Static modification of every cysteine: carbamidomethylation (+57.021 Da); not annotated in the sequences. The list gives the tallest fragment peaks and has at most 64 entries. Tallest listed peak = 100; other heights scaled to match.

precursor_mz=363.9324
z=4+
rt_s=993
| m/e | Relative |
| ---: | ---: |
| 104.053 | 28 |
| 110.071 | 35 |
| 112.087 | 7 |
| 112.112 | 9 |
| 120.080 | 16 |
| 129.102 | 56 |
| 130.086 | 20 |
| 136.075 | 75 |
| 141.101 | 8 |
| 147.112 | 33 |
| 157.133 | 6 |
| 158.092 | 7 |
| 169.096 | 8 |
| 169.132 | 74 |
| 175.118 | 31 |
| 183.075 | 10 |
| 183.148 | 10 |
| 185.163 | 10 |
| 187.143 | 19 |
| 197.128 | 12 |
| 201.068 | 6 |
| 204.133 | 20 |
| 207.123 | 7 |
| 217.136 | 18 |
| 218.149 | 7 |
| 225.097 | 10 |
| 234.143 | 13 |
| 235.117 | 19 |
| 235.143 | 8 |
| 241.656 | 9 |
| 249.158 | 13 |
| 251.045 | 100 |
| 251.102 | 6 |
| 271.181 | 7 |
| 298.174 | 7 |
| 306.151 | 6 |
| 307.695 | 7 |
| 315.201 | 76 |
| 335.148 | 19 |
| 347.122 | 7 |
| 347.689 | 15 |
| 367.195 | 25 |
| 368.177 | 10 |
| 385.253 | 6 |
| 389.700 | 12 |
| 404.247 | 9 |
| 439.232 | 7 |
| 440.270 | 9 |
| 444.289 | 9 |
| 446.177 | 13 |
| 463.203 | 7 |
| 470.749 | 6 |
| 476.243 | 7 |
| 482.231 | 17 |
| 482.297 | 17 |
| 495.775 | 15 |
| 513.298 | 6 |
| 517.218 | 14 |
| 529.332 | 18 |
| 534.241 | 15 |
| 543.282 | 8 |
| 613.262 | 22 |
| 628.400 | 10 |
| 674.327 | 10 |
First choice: IYSHPHAIAQCR
Confidence in the match: 0.90
PTMs: only the fixed ones
Calculated mass: 1451.7092 Da
Error: -6.0 ppm
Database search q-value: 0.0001
Protein: Bifunctional chorismate mutase/prephenate dehydratase (pheA, A0A0K2G777)
Protein's organism: Nitrospira moscoviensis
Neutral mass: 1451.700 Da
Residues the ladder does not order: I1-H6, A7-I8
Ions assigned:
136.075  immonium Y
110.071  immonium H
175.118  y1
335.148  y2
534.241  y4
517.218  y4-NH3
249.158  a2
446.177  y3-NH3
368.177  b6²⁺
158.092  y1-NH3
463.203  y3
112.087  immonium R-NH3

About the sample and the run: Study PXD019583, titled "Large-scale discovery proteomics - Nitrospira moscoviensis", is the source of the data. organism=Nitrospira moscoviensis. Sample conditions: run type: fraction series; strain: M-1; genome: NZ_CP011801.1; material: cells; medium: NOB mineral salts medium with nitrite; setting: membrane bioreactor, steady state; extract: soluble protein fraction, high pH reversed-phase fractionated; fraction: high pH fraction 4. Digestion was done with trypsin. MS used: Q Exactive.